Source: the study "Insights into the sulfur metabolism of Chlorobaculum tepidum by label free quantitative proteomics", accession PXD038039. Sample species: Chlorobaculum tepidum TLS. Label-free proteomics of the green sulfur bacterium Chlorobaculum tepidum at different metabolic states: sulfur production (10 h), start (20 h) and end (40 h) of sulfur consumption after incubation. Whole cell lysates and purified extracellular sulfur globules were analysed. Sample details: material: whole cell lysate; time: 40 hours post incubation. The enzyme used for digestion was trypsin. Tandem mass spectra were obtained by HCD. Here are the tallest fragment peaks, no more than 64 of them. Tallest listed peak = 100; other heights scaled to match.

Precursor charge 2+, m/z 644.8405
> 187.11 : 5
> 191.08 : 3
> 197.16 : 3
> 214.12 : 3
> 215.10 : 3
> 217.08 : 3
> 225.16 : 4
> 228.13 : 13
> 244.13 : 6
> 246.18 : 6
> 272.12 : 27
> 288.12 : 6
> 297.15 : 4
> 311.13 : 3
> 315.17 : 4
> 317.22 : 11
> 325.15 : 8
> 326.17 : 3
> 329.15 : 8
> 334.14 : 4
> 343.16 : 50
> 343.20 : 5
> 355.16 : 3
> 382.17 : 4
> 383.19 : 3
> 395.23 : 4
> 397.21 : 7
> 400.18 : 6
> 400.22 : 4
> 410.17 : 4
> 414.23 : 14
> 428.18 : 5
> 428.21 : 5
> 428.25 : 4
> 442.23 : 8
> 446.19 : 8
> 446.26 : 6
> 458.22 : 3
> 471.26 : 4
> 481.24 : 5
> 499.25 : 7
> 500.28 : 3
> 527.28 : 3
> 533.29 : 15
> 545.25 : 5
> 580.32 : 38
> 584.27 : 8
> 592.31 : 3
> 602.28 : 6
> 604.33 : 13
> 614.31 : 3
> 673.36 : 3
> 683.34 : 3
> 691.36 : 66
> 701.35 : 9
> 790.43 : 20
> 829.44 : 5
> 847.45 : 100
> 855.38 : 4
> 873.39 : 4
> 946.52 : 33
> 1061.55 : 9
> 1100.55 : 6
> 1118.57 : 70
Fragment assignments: {"246.18": "y2+ +VK", "317.22": "y3+ +A", "446.26": "y4+ +E", "533.29": "y5+ +S", "604.33": "y6+ +A", "691.36": "y7+ +S", "790.43": "y8+ +V", "847.45": "y9+ +G", "946.52": "y10+ +V", "1061.55": "y11+ +D", "1118.57": "y12+ +G", "228.13": "b3+ +AVG", "343.16": "b4+ +D", "442.23": "b5+ +V", "499.25": "b6+ +G", "428.25": "y4-H2O+", "673.36": "y7-H2O+", "829.44": "y9-H2O+", "1100.55": "y12-H2O+", "325.15": "b4-H2O+", "481.24": "b6-H2O+", "315.17": "a4+", "414.23": "a5+", "471.26": "a6+", "187.11": "internal VS", "215.10": "internal DV", "217.08": "internal SE", "244.13": "internal GVS", "272.12": "internal VGD", "288.12": "internal ASE", "329.15": "internal GDVG", "343.20": "internal VGVS"}
ID: AVGDVGVSASEAVK (almost certain, 99%)
Formula: C54H93N15O21 | Precursor mass error: -0.5 ppm | Intensity explained: 76% | Bond coverage: 11 of 13 | Protein: Chlorosome protein C (csmC, Q46367) | Organism: Chlorobaculum tepidum